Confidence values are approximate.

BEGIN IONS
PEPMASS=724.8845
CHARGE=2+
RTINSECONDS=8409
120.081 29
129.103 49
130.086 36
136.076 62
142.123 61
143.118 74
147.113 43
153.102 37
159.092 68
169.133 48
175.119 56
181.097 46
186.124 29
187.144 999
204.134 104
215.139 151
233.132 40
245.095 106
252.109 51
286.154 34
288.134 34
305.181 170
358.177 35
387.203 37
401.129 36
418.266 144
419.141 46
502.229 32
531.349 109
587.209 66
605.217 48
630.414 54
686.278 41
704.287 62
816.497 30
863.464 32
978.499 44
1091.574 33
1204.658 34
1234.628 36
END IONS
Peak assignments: 129.103 = y1-H2O, 130.086 = y1-NH3, 147.113 = y1, 159.092 = imm(W), 186.124 = y2-H2O, 187.144 = a2, 204.134 = y2, 215.139 = b2, 286.154 = WV internal, 288.134 = TW internal, 305.181 = y3, 387.203 = TWV internal, 418.266 = y4, 419.141 = SDDT internal, 502.229 = DTWV internal, 531.349 = y5, 630.414 = y6, 816.497 = y7, 1234.628 = y11
Call: TLSDDTWVILTGK [very strong]
Modifications: none
Molecular formula: C65H105N15O22
Mass error: -1.0 ppm
Matched intensity: 68%
Bonds covered: 8 of 12
Taxon: Proteus mirabilis

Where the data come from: Species listed for the study: Candida albicans and Proteus mirabilis HI4320. Recorded for this sample: strain: HI4320; medium: KBM cell culture medium; treatment: none (unconditioned medium); time: 5 h. The enzyme used for digestion was trypsin. Analysis was carried out on Q Exactive HF.